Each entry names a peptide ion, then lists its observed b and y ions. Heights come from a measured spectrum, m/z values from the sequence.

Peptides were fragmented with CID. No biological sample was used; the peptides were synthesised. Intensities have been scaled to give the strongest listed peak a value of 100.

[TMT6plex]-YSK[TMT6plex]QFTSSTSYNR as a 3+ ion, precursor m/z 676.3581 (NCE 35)
m/z: 289.162 Int.: 2 y2
m/z: 393.234 Int.: 11 b1
m/z: 419.265 Int.: 12 b3++
m/z: 452.225 Int.: 5 y3
m/z: 480.266 Int.: 5 b2
m/z: 483.295 Int.: 27 b4++
m/z: 539.257 Int.: 7 y4
m/z: 556.829 Int.: 43 b5++
m/z: 607.353 Int.: 22 b6++
m/z: 640.305 Int.: 8 y5
m/z: 650.869 Int.: 17 b7++
m/z: 694.385 Int.: 17 b8++
m/z: 727.337 Int.: 13 y6
m/z: 744.909 Int.: 21 b9++
m/z: 774.404 Int.: 23 y11++
m/z: 788.425 Int.: 46 b10++
m/z: 814.369 Int.: 23 y7
m/z: 817.920 Int.: 59 y12++
m/z: 837.523 Int.: 3 b3
m/z: 869.956 Int.: 15 b11++
m/z: 915.417 Int.: 31 y8
m/z: 926.978 Int.: 100 b12++
m/z: 965.582 Int.: 1 b4
m/z: 1062.485 Int.: 14 y9
m/z: 1112.651 Int.: 1 b5
m/z: 1190.544 Int.: 6 y10
m/z: 1213.698 Int.: 1 b6

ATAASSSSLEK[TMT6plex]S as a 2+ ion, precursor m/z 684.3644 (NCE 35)
m/z: 315.166 Int.: 4 b4
m/z: 402.198 Int.: 3 b5
m/z: 440.253 Int.: 1 y6++
m/z: 463.308 Int.: 20 y2
m/z: 483.769 Int.: 1 y7++
m/z: 489.230 Int.: 4 b6
m/z: 527.285 Int.: 6 y8++
m/z: 562.803 Int.: 5 y9++
m/z: 576.262 Int.: 4 b7
m/z: 592.350 Int.: 31 y3
m/z: 598.322 Int.: 5 y10++
m/z: 631.843 Int.: 100 b11++
m/z: 648.846 Int.: 7 y11++
m/z: 663.294 Int.: 13 b8
m/z: 705.434 Int.: 12 y4
m/z: 776.378 Int.: 6 b9
m/z: 792.466 Int.: 14 y5
m/z: 879.498 Int.: 12 y6
m/z: 905.421 Int.: 9 b10
m/z: 966.531 Int.: 12 y7
m/z: 1053.562 Int.: 10 y8
m/z: 1124.600 Int.: 1 y9

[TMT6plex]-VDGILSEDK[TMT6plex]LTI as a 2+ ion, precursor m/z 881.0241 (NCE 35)
m/z: 329.239 Int.: 13 b1
m/z: 346.234 Int.: 2 y3
m/z: 444.266 Int.: 79 b2
m/z: 501.287 Int.: 19 b3
m/z: 614.371 Int.: 31 b4
m/z: 659.395 Int.: 2 y10++
m/z: 703.492 Int.: 100 y4
m/z: 708.411 Int.: 59 b9++
m/z: 727.455 Int.: 28 b5
m/z: 764.953 Int.: 58 b10++
m/z: 814.487 Int.: 13 b6
m/z: 815.477 Int.: 60 b11++
m/z: 818.518 Int.: 21 y5
m/z: 943.530 Int.: 13 b7
m/z: 947.561 Int.: 9 y6
m/z: 1034.593 Int.: 34 y7
m/z: 1058.557 Int.: 96 b8
m/z: 1147.677 Int.: 33 y8
m/z: 1260.761 Int.: 5 y9
m/z: 1317.783 Int.: 84 y10
m/z: 1415.815 Int.: 2 b9
m/z: 1432.810 Int.: 21 y11

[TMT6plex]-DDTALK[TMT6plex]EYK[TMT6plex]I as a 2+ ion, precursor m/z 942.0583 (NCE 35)
m/z: 345.197 Int.: 12 b1
m/z: 460.224 Int.: 27 b2
m/z: 489.360 Int.: 10 y2
m/z: 551.829 Int.: 2 b6++
m/z: 561.272 Int.: 7 b3
m/z: 569.865 Int.: 6 y5++
m/z: 616.350 Int.: 8 b7++
m/z: 626.407 Int.: 8 y6++
m/z: 632.309 Int.: 13 b4
m/z: 652.423 Int.: 29 y3
m/z: 661.926 Int.: 6 y7++
m/z: 697.882 Int.: 5 b8++
m/z: 712.450 Int.: 75 y8++
m/z: 745.393 Int.: 12 b5
m/z: 769.963 Int.: 71 y9++
m/z: 781.466 Int.: 20 y4
m/z: 876.511 Int.: 100 b9++
m/z: 1102.651 Int.: 17 b6
m/z: 1138.724 Int.: 22 y5
m/z: 1231.693 Int.: 27 b7
m/z: 1251.808 Int.: 13 y6
m/z: 1322.845 Int.: 9 y7
m/z: 1394.757 Int.: 11 b8
m/z: 1423.892 Int.: 30 y8
m/z: 1538.919 Int.: 11 y9

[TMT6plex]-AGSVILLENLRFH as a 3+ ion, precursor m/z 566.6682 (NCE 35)
m/z: 286.669 Int.: 2 y4++
m/z: 303.145 Int.: 5 y2
m/z: 343.690 Int.: 8 y5++
m/z: 408.212 Int.: 7 y6++
m/z: 445.261 Int.: 3 b3
m/z: 459.246 Int.: 13 y3
m/z: 464.754 Int.: 23 y7++
m/z: 521.296 Int.: 18 y8++
m/z: 544.329 Int.: 37 b4
m/z: 572.330 Int.: 5 y4
m/z: 657.413 Int.: 77 b5
m/z: 686.373 Int.: 33 y5
m/z: 698.430 Int.: 56 b11++
m/z: 699.399 Int.: 9 y12++
m/z: 770.497 Int.: 60 b6
m/z: 771.964 Int.: 100 b12++
m/z: 815.416 Int.: 54 y6
m/z: 883.581 Int.: 8 b7
m/z: 928.500 Int.: 23 y7
m/z: 1012.624 Int.: 3 b8
m/z: 1041.584 Int.: 4 y8
m/z: 1126.667 Int.: 2 b9

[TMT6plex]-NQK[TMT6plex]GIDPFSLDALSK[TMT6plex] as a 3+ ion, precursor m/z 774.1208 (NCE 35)
m/z: 376.276 Int.: 6 y1
m/z: 463.308 Int.: 6 y2
m/z: 472.272 Int.: 2 b2
m/z: 500.321 Int.: 1 b5++
m/z: 557.835 Int.: 100 b6++
m/z: 576.392 Int.: 4 y3
m/z: 603.850 Int.: 1 y9++
m/z: 606.361 Int.: 1 b7++
m/z: 647.429 Int.: 11 y4
m/z: 679.895 Int.: 5 b8++
m/z: 717.906 Int.: 2 y11++
m/z: 723.411 Int.: 4 b9++
m/z: 746.416 Int.: 8 y12++
m/z: 762.456 Int.: 6 y5
m/z: 837.467 Int.: 22 b11++
m/z: 872.985 Int.: 9 b12++
m/z: 875.540 Int.: 3 y6
m/z: 886.551 Int.: 2 b4
m/z: 929.527 Int.: 6 b13++
m/z: 962.572 Int.: 4 y7
m/z: 973.043 Int.: 2 b14++
m/z: 1114.662 Int.: 4 b6
m/z: 1206.693 Int.: 35 y9

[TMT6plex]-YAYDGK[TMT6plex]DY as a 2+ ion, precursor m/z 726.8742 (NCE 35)
m/z: 393.234 Int.: 11 b1
m/z: 464.271 Int.: 9 b2
m/z: 530.761 Int.: 6 y7++
m/z: 578.824 Int.: 6 b6++
m/z: 627.334 Int.: 7 b3
m/z: 636.337 Int.: 100 b7++
m/z: 654.366 Int.: 1 y3
m/z: 711.387 Int.: 48 y4
m/z: 742.361 Int.: 52 b4
m/z: 826.414 Int.: 7 y5
m/z: 989.478 Int.: 10 y6
m/z: 1060.515 Int.: 14 y7

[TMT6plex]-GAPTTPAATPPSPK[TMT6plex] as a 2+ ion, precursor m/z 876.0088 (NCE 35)
m/z: 287.192 Int.: 4 b1
m/z: 358.229 Int.: 17 b2
m/z: 376.276 Int.: 7 y1
m/z: 455.282 Int.: 2 b3
m/z: 473.328 Int.: 36 y2
m/z: 556.329 Int.: 9 b4
m/z: 560.361 Int.: 16 y3
m/z: 657.377 Int.: 42 b5
m/z: 697.398 Int.: 2 y12++
m/z: 754.430 Int.: 100 b6
m/z: 825.467 Int.: 11 b7
m/z: 855.514 Int.: 11 y6
m/z: 896.504 Int.: 23 b8
m/z: 926.551 Int.: 6 y7
m/z: 997.588 Int.: 66 y8
m/z: 1094.641 Int.: 33 y9
m/z: 1195.688 Int.: 3 y10
m/z: 1278.689 Int.: 13 b12
m/z: 1375.742 Int.: 2 b13
m/z: 1393.789 Int.: 13 y12

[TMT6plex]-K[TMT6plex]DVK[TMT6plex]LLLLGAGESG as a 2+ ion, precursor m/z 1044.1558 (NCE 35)
m/z: 477.194 Int.: 1 y6
m/z: 587.428 Int.: 8 b1
m/z: 590.278 Int.: 3 y7
m/z: 643.898 Int.: 3 y11++
m/z: 702.455 Int.: 47 b2
m/z: 703.362 Int.: 12 y8
m/z: 749.520 Int.: 83 b7++
m/z: 801.523 Int.: 5 b3
m/z: 806.062 Int.: 66 b8++
m/z: 816.446 Int.: 1 y9
m/z: 834.573 Int.: 47 b9++
m/z: 870.092 Int.: 68 b10++
m/z: 898.602 Int.: 20 b11++
m/z: 929.530 Int.: 3 y10
m/z: 963.124 Int.: 100 b12++
m/z: 1006.640 Int.: 15 b13++
m/z: 1158.781 Int.: 8 b4
m/z: 1271.865 Int.: 9 b5
m/z: 1286.788 Int.: 5 y11
m/z: 1384.949 Int.: 14 b6
m/z: 1385.857 Int.: 29 y12
m/z: 1498.034 Int.: 12 b7
m/z: 1500.883 Int.: 4 y13
m/z: 1611.118 Int.: 5 b8
m/z: 1668.139 Int.: 1 b9

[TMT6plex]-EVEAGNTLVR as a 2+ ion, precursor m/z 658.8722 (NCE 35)
m/z: 274.187 Int.: 4 y2
m/z: 330.195 Int.: 3 y6++
m/z: 359.213 Int.: 64 b1
m/z: 387.271 Int.: 6 y3
m/z: 430.235 Int.: 12 y8++
m/z: 458.281 Int.: 37 b2
m/z: 488.319 Int.: 10 y4
m/z: 587.324 Int.: 100 b3
m/z: 602.362 Int.: 4 y5
m/z: 715.382 Int.: 15 b5
m/z: 730.421 Int.: 99 y7
m/z: 829.425 Int.: 28 b6
m/z: 859.463 Int.: 62 y8
m/z: 930.473 Int.: 46 b7
m/z: 958.532 Int.: 94 y9
m/z: 1043.557 Int.: 45 b8
m/z: 1142.625 Int.: 58 b9